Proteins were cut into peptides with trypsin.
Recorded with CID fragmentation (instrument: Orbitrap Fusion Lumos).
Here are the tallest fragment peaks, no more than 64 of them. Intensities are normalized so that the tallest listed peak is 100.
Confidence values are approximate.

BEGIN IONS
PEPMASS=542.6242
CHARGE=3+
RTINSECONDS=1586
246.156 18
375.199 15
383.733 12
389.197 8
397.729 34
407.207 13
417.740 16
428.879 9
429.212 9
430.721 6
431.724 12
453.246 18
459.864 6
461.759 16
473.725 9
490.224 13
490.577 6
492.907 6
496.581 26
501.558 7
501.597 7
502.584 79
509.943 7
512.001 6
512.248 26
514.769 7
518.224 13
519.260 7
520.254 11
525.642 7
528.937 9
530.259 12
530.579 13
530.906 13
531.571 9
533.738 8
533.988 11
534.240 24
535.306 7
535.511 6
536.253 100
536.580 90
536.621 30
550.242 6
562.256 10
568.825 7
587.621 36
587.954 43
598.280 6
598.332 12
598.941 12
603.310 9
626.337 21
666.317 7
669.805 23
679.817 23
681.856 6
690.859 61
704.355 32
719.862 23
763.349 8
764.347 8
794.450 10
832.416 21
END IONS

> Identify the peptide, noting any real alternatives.
SRKPEPVQTLDEAR
Confidence: 99%

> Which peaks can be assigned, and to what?
246.156 → y2
375.199 → y3
490.224 → y4
603.310 → y5
704.355 → y6
832.416 → y7
514.769 → y9 2+
598.332 → b5
794.450 → b7
397.729 → b7 2+
461.759 → b8 2+
568.825 → b10 2+
626.337 → b11 2+
690.859 → b12 2+
453.246 → b8-NH3 2+
681.856 → b12-H2O 2+
536.621 → p-H2O 3+

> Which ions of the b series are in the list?
b5, b7, b8, b10, b11 and b12.

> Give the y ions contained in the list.
y2, y3, y4, y5, y6, y7 and y9.

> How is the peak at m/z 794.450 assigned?
Ion b7 is the peak at m/z 794.450: the first 7 residues (SRKPEPV), charge 1+.

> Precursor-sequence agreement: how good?
Theory gives m/z 542.6250; the error is then -1.5 ppm.